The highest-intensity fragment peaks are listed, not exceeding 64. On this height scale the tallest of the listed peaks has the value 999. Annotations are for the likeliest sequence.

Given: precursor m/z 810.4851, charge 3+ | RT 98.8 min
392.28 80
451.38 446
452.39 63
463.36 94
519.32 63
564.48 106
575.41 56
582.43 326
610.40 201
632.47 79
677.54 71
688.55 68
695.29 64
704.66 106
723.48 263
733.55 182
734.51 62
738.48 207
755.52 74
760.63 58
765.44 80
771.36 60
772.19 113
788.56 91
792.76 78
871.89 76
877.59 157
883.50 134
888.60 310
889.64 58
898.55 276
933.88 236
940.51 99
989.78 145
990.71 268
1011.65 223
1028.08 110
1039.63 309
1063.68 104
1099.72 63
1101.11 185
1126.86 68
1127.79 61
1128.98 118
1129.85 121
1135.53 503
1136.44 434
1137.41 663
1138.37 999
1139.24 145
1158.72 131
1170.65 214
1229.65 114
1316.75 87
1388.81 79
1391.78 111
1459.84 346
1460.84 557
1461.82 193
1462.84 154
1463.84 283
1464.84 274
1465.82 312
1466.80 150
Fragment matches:
451.38	y1
452.39	y1 isotope
564.48	y2
575.41	b3
677.54	y3
688.55	b4
704.66	b8++
771.36	y8++
788.56	y4-H2O
871.89	y10++
888.60	b6
889.64	b6 isotope
933.88	b12++
1028.08	y13++
Peptide candidates:
1. (+304.21)-AAQLAESK(+304.21)TDELIK(+304.21) | 90%
PTMs: a TMTpro tag on the N-terminus, a TMTpro tag on K8 and a TMTpro tag on K14
Molecular formula: C89[13C]21H188N20[15N]6O33
Explained intensity: 16%
Bonds covered: 8 of 13
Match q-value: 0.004
Protein: Wings apart-like protein homolog (WAPL, Q7Z5K2)
Location: 1046-1059
Species: Homo sapiens
Measured neutral mass: 2428.433 Da

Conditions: Organism(s): Homo sapiens. Sample details: strain: HEK293T; material: cell lysate, soluble fraction after heating; treatment: thermal gradient 42-62 °C (PISA); fraction: 3. Proteins were cut into peptides with trypsin. MS2 spectra: CID, acquired on Orbitrap Eclipse. Fragments were measured at unit resolution, so match them within 0.5 m/z.